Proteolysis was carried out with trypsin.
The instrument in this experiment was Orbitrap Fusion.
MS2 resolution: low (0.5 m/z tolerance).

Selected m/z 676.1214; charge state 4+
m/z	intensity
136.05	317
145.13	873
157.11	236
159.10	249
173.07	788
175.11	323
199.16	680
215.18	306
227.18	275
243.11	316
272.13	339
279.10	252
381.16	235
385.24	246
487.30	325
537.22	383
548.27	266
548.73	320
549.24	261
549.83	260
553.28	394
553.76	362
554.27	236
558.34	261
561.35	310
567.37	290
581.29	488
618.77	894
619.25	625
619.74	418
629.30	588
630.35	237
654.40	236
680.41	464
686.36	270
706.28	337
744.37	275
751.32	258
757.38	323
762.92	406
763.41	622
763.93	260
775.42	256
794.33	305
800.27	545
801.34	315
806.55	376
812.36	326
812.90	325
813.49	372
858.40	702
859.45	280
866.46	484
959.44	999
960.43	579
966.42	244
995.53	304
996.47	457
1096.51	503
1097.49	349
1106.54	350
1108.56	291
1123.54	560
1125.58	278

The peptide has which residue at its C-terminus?
R, that is, arginine.

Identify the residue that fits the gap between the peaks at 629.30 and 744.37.
The match is aspartate (D): gap 115.07, residue mass 115.03.

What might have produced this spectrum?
{"TAIEAALTGHLVLTTLHTNDAAGAIAR": "99%"}

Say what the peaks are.
175.11 (y1 +R); 487.30 (y5); 558.34 (y6 +A); 629.30 (y7 +A); 744.37 (y8 +D); 858.40 (y9 +N); 959.44 (y10 +T); 1096.51 (y11 +H); 706.28 (y14 2+ +TTL); 762.92 (y15 2+ +L); 812.36 (y16 2+ +V); 966.42 (y19 2+ +GHL); 173.07 (b2 +TA); 279.10 (b6 2+); 157.11 (y1-H2O); 145.13 (a2); 1108.56 (y22 2+ or b22 2+); 630.35 (y7 M+1); 859.45 (y9 M+1); 960.43 (y10 M+1); 1097.49 (y11 M+1)

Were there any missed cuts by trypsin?
It has none.

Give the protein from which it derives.
Type II secretion system protein E (Tery_1748, Q114R6), residues 505 to 531.

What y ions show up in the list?
y1, y5, y6, y7, y8, y9, y10, y11, y14, y15, y16 and y19.

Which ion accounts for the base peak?
Assignment for m/z 959.44: y10, i.e. the last 10 residues (TNDAAGAIAR), charge 1+.